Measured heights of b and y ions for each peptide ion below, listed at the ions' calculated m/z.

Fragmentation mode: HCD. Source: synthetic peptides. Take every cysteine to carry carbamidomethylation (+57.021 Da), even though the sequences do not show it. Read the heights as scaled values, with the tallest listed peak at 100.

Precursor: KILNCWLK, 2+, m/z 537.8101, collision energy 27
- 147.11 (21) y1
- 242.19 (10) b2
- 260.20 (8) y2
- 355.27 (5) b3
- 408.22 (3) b6²⁺
- 446.28 (3) y3
- 469.31 (2) b4
- 473.76 (2) y7²⁺
- 606.31 (7) y4
- 629.34 (5) b5
- 720.35 (22) y5
- 815.42 (10) b6
- 833.43 (100) y6
- 928.51 (18) b7
- 946.52 (57) y7

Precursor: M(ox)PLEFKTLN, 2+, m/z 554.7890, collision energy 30
- 133.06 (100) y1
- 245.10 (70) b2
- 246.14 (26) y2
- 347.19 (15) y3
- 358.18 (48) b3
- 475.29 (39) y4
- 481.27 (78) y8²⁺
- 487.22 (25) b4
- 488.76 (18) b8²⁺
- 622.36 (83) y5
- 751.40 (95) y6
- 762.39 (13) b6
- 863.43 (18) b7
- 864.48 (50) y7
- 961.54 (34) y8

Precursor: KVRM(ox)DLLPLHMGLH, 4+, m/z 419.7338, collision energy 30
- 156.08 (100) y1
- 228.17 (1) b2
- 229.12 (1) y4²⁺
- 268.81 (2) y7³⁺
- 269.16 (8) y2
- 297.64 (44) y5²⁺
- 323.67 (12) b5²⁺
- 326.18 (25) y3
- 354.19 (2) y6²⁺
- 380.21 (11) b6²⁺
- 402.71 (61) y7²⁺
- 407.24 (10) b10³⁺
- 436.75 (32) b7²⁺
- 457.22 (60) y4
- 459.25 (10) y8²⁺
- 469.92 (8) b12³⁺
- 483.59 (10) y12³⁺
- 485.28 (19) b8²⁺
- 515.80 (4) y9²⁺
- 516.61 (29) y13³⁺
- 541.82 (18) b9²⁺
- 594.28 (31) y5
- 707.37 (6) y6
- 804.42 (13) y7
- 872.50 (2) b7

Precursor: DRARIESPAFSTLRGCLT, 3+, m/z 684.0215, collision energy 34
- 120.07 (33) y1
- 233.15 (22) y2
- 250.14 (44) b4²⁺
- 371.20 (100) b6²⁺
- 414.72 (56) b7²⁺
- 498.76 (33) b9²⁺
- 499.27 (22) b4
- 572.30 (33) b10²⁺
- 606.30 (11) y5
- 615.81 (22) b11²⁺
- 666.34 (33) b12²⁺
- 719.39 (11) y6
- 722.88 (11) b13²⁺
- 820.43 (22) y7
- 907.47 (44) y8
- 1054.54 (22) y9
- 1222.62 (11) y11

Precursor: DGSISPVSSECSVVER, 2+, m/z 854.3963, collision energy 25
- 175.12 (4) y1
- 260.09 (23) b3
- 304.16 (7) y2
- 373.17 (10) b4
- 403.23 (10) y3
- 460.20 (29) b5
- 502.30 (2) y4
- 557.26 (3) b6
- 576.27 (1) y10²⁺
- 589.33 (4) y5
- 624.80 (61) y11²⁺
- 656.33 (9) b7
- 668.31 (50) y12²⁺
- 724.86 (4) y13²⁺
- 743.36 (4) b8
- 749.36 (8) y6
- 768.37 (2) y14²⁺
- 878.40 (7) y7
- 965.44 (16) y8
- 1052.47 (36) y9
- 1151.54 (6) y10
- 1248.59 (100) y11
- 1305.56 (1) b13
- 1335.62 (45) y12
- 1404.63 (1) b14
- 1448.70 (1) y13

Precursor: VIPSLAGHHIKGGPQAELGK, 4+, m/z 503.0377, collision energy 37
- 147.11 (45) y1
- 204.13 (63) y2
- 213.16 (51) b2
- 317.22 (77) y3
- 371.71 (9) y7²⁺
- 412.23 (14) y12³⁺
- 446.26 (100) y4
- 492.78 (13) y10²⁺
- 500.61 (8) y15³⁺
- 517.30 (31) y5
- 538.30 (15) y16³⁺
- 549.32 (8) y11²⁺
- 567.31 (24) y17³⁺
- 599.66 (20) y18³⁺
- 617.85 (35) y12²⁺
- 645.36 (6) y6
- 686.38 (11) y13²⁺
- 714.89 (25) y14²⁺
- 742.41 (16) y7
- 750.41 (65) y15²⁺
- 799.43 (11) y8
- 806.95 (19) y16²⁺
- 850.47 (70) y17²⁺
- 856.45 (62) y9
- 984.55 (51) y10
- 1097.63 (24) y11
- 1234.69 (21) y12

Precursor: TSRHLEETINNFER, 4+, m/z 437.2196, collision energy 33
- 175.12 (48) y1
- 189.09 (2) b2
- 226.12 (8) y3²⁺
- 241.63 (3) b4²⁺
- 283.14 (1) y4²⁺
- 298.17 (15) b5²⁺
- 304.16 (65) y2
- 318.83 (4) b8³⁺
- 345.19 (11) b3
- 362.69 (51) b6²⁺
- 427.21 (89) b7²⁺
- 447.23 (2) y7²⁺
- 451.23 (39) y3
- 477.74 (100) b8²⁺
- 482.25 (24) b4
- 534.28 (5) b9²⁺
- 565.27 (28) y4
- 591.30 (7) b10²⁺
- 595.33 (22) b5
- 648.32 (2) b11²⁺
- 679.32 (15) y5
- 724.37 (15) b6
- 853.42 (17) b7
- 954.46 (13) b8
- 1067.55 (2) b9

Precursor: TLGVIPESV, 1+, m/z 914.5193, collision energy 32
- 118.09 (1) y1
- 205.12 (5) y2
- 215.14 (14) b2
- 272.16 (35) b3
- 334.16 (5) y3
- 371.23 (55) b4
- 431.21 (100) y4
- 484.31 (11) b5
- 544.30 (15) y5

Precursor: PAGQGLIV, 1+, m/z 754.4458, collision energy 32
- 169.10 (13) b2
- 226.12 (17) b3
- 231.17 (4) y2
- 354.18 (58) b4
- 411.20 (27) b5
- 524.28 (100) b6
- 529.33 (2) y5
- 586.36 (3) y6
- 637.37 (38) b7

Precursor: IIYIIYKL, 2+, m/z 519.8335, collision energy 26
- 132.10 (13) y1
- 227.18 (37) b2
- 260.20 (10) y2
- 390.24 (19) b3
- 423.26 (14) y3
- 454.29 (6) b7²⁺
- 463.29 (100) y7²⁺
- 503.32 (8) b4
- 536.34 (18) y4
- 649.43 (9) y5
- 812.49 (76) y6
- 925.58 (24) y7